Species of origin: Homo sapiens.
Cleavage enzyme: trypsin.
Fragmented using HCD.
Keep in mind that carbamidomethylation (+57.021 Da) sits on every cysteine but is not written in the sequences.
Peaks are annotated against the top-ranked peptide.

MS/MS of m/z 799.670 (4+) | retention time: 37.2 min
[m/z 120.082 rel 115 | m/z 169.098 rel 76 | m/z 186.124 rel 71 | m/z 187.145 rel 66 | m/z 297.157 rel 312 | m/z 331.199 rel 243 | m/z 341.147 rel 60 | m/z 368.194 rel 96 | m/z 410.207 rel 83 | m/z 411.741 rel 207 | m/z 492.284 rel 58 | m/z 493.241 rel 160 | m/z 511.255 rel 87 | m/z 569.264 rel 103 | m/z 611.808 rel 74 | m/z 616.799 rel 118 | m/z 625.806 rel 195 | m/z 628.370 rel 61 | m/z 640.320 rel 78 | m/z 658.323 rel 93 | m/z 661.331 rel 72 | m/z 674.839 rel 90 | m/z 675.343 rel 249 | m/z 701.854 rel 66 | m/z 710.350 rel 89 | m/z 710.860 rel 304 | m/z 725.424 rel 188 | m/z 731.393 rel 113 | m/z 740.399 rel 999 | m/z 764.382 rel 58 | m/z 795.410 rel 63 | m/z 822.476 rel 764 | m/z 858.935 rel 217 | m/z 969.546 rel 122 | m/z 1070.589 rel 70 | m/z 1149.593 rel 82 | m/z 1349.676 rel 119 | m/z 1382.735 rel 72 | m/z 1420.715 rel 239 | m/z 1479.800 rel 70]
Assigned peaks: 331.199 y3 +PSK; 628.370 y6 +PSL; 725.424 y7 +P; 822.476 y8 +P; 411.741 y8(2+); 969.546 y9 +F; 1070.589 y10 +T; 1382.735 y13 +PSQ; 1479.800 y14 +P; 740.399 y14(2+); 710.350 b6; 569.264 b10(2+); 625.806 b11(2+) +L; 1349.676 b12 +V; 675.343 b12(2+); 1420.715 b13 +A; 710.860 b13(2+); 858.935 b16(2+) +PAQ; 731.393 y14-18(2+); 616.799 b11-18(2+); 701.854 b13-18(2+); 795.410 precursor-17(4+); 169.098 internal AP; 297.157 internal PAQ; 341.147 internal PQD; 368.194 internal APAQ; 410.207 internal QPPS; 492.284 internal PPPSL; 511.255 internal PPSQT; 658.323 internal PPSQTF; 120.082 Imm-F
Match: VHDKETPQDSLVAPAQPPSQTFPPPSLPSK
Estimated confidence: 90%
Not ruled out: none
Modifications: none
Monoisotopic mass: 3194.6248 Da
Explained intensity: 88%
Bond coverage: 13 of 29
From protein: AF4/FMR2 family member 1 (AFF1, P51825)
Location: 253-282
Organism: Homo sapiens
Residues whose order the peaks leave open: V1-T6, P7-S10, P14-Q16, P18-Q20, P25-L27, P28-K30